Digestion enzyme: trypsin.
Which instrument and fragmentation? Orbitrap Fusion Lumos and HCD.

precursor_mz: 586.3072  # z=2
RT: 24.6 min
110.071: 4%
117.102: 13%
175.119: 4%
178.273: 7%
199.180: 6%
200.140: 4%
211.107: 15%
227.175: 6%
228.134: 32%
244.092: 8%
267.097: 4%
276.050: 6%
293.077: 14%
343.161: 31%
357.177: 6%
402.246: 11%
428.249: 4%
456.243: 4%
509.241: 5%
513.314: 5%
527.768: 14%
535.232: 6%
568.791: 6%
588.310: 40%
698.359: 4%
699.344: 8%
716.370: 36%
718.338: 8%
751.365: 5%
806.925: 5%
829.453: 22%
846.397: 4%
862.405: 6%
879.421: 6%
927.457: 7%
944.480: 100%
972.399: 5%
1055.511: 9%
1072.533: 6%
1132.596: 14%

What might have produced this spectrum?
- VQDLQGEGGIR (confidence 99%)

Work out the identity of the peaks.
175.119 y1; 402.246 y4; 588.310 y6; 716.370 y7; 829.453 y8; 944.480 y9; 1072.533 y10; 228.134 b2; 343.161 b3; 456.243 b4; 698.359 y7-H2O; 699.344 y7-NH3; 927.457 y9-NH3; 1055.511 y10-NH3; 527.768 y10-H2O++; 211.107 b2-NH3; 200.140 a2; 428.249 a4; 244.092 int(QD); 357.177 int(QDL)